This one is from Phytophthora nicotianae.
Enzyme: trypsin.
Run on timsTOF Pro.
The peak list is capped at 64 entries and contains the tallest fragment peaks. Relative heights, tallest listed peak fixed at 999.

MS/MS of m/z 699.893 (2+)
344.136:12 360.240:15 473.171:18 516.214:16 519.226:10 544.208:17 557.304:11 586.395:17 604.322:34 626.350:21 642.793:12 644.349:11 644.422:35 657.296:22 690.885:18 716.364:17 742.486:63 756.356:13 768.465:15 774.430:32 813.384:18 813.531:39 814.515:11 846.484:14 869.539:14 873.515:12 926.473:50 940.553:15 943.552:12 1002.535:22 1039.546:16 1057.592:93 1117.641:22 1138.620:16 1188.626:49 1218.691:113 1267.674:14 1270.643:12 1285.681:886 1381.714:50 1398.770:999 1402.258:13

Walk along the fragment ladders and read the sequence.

The precursor is at m/z 699.893, its charge is 2+, and its neutral mass is 1397.771 Da.

Here is the y series, read from the C-terminus and starting from water plus a proton (19.018):
y? 586.395: +567.377 = an open gap
y? 742.486: +156.091 = a gap consistent with R, or G + V
y? 813.531: +71.045 = A
y? 1057.592: +244.061 = a gap consistent with D + E
y? 1188.626: +131.034 = M
y? 1285.681: +97.055 = P
Whole peptide (MH+) minus the last y ion: 113.10 = L/I

b ladder, read from the N-terminal end, beginning with a proton (1.007):
b? 657.296: +656.289 = an open gap
b? 756.356: +99.060 = V
b? 813.384: +57.028 = G
b? 926.473: +113.089 = L/I
b? 1039.546: +113.073 = L/I
b? 1138.620: +99.074 = V
What remains between the final b ion and the whole peptide (MH+, less water)? 242.15 = a gap consistent with K + N

That gives LPM[244.061 Da]AVGLLV[242.15 Da]; these steps do not settle the rest. Read L as L or I.

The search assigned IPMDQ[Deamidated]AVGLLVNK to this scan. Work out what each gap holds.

The gap of 244.061 is DQ[Deamidated], calculated 244.070.
The gap of 242.15 is NK, calculated 242.138.
The whole peptide comes to 1397.759 Da, against 1397.771 measured.

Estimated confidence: 0.95
Peaks accounted for:
  586.395 y5
  742.486 y7
  813.531 y8
  1057.592 y10
  1188.626 y11
  1285.681 y12
  657.296 b6
  756.356 b7
  813.384 b8
  926.473 b9
  1039.546 b10
  1138.620 b11
  1267.674 y12-H2O
  690.885 precursor-H2O++
  1398.770 precursor
  473.171 internal-PMDQ[Deamidated]
  544.208 internal-PMDQ[Deamidated]A